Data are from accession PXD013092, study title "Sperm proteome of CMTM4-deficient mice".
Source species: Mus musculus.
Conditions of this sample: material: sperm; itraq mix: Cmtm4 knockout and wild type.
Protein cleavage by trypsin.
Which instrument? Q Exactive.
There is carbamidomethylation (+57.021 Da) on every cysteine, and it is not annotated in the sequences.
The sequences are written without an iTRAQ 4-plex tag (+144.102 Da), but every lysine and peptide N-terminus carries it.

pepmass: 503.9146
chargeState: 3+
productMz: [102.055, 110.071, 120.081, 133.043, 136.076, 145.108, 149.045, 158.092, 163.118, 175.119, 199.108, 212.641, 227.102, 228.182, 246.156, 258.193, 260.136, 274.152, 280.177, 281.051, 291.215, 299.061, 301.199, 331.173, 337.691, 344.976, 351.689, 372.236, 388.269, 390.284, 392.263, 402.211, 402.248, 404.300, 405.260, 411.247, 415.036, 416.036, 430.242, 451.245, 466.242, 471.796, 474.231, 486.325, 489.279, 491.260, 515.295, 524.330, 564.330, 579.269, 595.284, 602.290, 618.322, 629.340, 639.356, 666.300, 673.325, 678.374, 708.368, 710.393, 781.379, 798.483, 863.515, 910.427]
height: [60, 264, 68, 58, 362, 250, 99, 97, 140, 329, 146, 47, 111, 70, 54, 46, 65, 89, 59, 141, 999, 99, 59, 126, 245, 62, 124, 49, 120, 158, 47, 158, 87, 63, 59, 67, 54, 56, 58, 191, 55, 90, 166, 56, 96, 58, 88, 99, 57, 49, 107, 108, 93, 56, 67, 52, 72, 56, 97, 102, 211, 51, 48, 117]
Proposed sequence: EEAQAEIEQYR, 0.99
Modified residues: only the fixed ones
Calculated monoisotopic mass: 1508.7229 Da
Error: -0.6 ppm
Protein: V-type proton ATPase subunit G 1 (Atp6v1g1, Q9CR51)
Protein positions: 38-48
Species: Mus musculus
Observed mass: 1508.722 Da
Fragment ions:
102.055: E immonium
136.076: Y immonium
145.108: cleaved tag
158.092: y1-NH3
175.119: y1
246.156: a1
274.152: b1
466.242: y3
474.231: b3
595.284: y4
602.290: b4
673.325: b5
708.368: y5